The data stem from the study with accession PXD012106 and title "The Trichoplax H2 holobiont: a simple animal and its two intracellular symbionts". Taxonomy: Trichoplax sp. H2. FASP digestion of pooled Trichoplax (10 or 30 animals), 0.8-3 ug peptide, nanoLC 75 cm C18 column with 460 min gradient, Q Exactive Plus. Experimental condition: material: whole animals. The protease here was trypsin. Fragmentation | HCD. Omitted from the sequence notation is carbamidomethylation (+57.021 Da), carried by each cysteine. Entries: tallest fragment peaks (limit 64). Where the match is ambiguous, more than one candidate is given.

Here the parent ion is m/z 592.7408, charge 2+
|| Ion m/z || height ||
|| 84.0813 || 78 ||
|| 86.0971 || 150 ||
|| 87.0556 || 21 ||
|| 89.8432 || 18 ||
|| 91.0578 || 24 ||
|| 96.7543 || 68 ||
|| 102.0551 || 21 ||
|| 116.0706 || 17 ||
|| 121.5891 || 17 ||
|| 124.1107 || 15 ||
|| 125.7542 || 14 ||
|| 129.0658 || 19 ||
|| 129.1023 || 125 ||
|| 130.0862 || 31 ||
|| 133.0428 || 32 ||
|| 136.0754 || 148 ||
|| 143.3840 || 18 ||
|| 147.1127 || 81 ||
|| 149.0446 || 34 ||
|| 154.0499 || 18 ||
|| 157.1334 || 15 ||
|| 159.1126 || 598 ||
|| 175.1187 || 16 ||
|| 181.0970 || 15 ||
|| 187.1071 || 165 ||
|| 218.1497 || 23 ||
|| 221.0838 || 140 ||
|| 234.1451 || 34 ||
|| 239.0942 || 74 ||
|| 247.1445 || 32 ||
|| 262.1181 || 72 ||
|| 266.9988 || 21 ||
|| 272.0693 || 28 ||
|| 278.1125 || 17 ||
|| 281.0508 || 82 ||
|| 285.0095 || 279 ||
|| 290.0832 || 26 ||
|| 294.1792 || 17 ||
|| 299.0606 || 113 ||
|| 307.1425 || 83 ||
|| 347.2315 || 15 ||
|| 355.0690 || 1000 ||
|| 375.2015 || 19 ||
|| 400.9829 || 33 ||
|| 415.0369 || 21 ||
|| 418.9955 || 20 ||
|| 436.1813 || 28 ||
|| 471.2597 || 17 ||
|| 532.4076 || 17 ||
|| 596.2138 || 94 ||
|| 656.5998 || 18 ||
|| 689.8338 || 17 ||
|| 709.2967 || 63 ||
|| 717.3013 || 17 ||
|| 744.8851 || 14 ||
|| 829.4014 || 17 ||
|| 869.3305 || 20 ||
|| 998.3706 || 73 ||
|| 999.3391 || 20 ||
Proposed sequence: SVECLCECK
Conf.: high, 99%
Runners-up: none found
Modifications: only the fixed ones
Precursor error: -0.1 ppm
Matched intensity: 38%
Protein: Ribosome biogenesis protein WDR12 homolog (TRIADDRAFT_55049, B3RQN1)
Protein positions: 188-196
Precursor neutral mass: 1183.467 Da
Ions assigned: 84.0813 imm K-NH3, 86.0971 imm L/I, 102.0551 imm E, 129.1023 y_1-H2O+, 130.0862 y_1-NH3+, 133.0428 imm C(cam), 147.1127 y_1+, 159.1126 a_2+, 187.1071 b_2+, 307.1425 y_2+, 436.1813 y_3+, 596.2138 y_4+, 709.2967 y_5+, 869.3305 y_6+, 998.3706 y_7+